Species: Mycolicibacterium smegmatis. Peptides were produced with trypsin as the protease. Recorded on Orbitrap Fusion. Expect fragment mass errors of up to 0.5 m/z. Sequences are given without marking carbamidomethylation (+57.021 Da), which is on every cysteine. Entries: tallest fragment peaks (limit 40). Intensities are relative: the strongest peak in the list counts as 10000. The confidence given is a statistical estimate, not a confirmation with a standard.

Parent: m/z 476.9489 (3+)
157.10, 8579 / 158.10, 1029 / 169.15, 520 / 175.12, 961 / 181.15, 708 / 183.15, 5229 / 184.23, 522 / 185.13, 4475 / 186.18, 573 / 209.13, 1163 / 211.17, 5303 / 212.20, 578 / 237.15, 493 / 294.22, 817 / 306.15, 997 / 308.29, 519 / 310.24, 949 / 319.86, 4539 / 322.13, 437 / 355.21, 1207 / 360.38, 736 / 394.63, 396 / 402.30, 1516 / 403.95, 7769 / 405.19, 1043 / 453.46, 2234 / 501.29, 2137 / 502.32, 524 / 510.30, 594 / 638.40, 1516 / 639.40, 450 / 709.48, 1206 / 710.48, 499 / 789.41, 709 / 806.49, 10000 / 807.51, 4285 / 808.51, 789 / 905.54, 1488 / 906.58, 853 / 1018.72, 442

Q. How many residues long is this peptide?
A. 13 residues long.

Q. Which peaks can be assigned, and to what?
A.
y(1) +R 175.12
y(3) +LN 402.30
y(4) +V 501.29
y(5) +H 638.40
y(5)(2+) 319.86
y(6) +A 709.48
y(6)(2+) 355.21
y(6)(3+) 237.15
y(7) +P 806.49
y(7)(2+) 403.95
y(8) +V 905.54
y(8)(2+) 453.46
y(9) +I 1018.72
y(9)(2+) 510.30
b(2) +AL 185.13
y(7)-NH3 789.41
y(1)-H2O or a(2) 157.10
y(4) M+1 502.32
y(5) M+1 639.40
y(6) M+1 710.48
y(7) M+1 807.51
y(8) M+1 906.58

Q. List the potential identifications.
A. {"ALEPIVPAHVLNR": "99%"}

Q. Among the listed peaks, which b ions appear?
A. b2.